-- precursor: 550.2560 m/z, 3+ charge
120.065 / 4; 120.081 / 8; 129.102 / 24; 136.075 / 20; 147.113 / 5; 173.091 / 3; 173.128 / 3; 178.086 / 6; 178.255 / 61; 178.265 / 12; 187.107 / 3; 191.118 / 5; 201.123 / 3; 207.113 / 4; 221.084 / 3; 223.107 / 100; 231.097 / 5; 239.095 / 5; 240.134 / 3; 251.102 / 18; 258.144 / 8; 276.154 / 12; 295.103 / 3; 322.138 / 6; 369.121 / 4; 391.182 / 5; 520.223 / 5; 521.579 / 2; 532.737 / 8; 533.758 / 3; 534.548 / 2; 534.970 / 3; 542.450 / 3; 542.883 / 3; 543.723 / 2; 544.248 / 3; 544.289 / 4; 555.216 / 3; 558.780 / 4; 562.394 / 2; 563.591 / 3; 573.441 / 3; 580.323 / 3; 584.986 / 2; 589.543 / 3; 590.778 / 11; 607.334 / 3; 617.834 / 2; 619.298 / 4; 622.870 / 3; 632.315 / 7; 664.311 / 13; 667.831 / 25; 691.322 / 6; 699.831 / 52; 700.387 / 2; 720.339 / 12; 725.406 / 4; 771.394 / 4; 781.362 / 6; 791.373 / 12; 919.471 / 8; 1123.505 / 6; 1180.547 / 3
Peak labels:
147.113 → y1
276.154 → y2
391.182 → y3
520.223 → y4
619.298 → y5
720.339 → y6
791.373 → y7
919.471 → y8
533.758 → y9^2
1180.547 → y10
590.778 → y10^2
664.311 → y11^2
699.831 → y12^2
781.362 → y13^2
251.102 → b2
322.138 → b3
129.102 → y1-H2O
258.144 → y2-H2O
558.780 → y10-CH4SO^2
632.315 → y11-CH4SO^2
667.831 → y12-CH4SO^2
691.322 → y12-NH3^2
223.107 → a2
544.248 → precursor-H2O^3
173.091 → internal AT
173.128 → internal TV-CO
201.123 → internal TV
120.081 → Imm-F
136.075 → Imm-Y
Candidate sequences:
- SYAFNM(ox)KATVEDEK	high
PTMs: oxidation on M6
Molecular formula: C71H109N17O26S
Precursor error: +0.7 ppm
Explained intensity: 67%
Backbone bonds with an ion: 13 of 13
Observed mass: 1647.746 Da
Residues the ladder does not order: none

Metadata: Taxonomy: Homo sapiens. The sample: material: brain tumor tissue; clinical group: medulloblastoma; extract: HLA class II immunoprecipitation (Tü39 and L243). Take into account that no protease digestion was applied to these peptides. Which instrument and fragmentation? Orbitrap Fusion Lumos and HCD.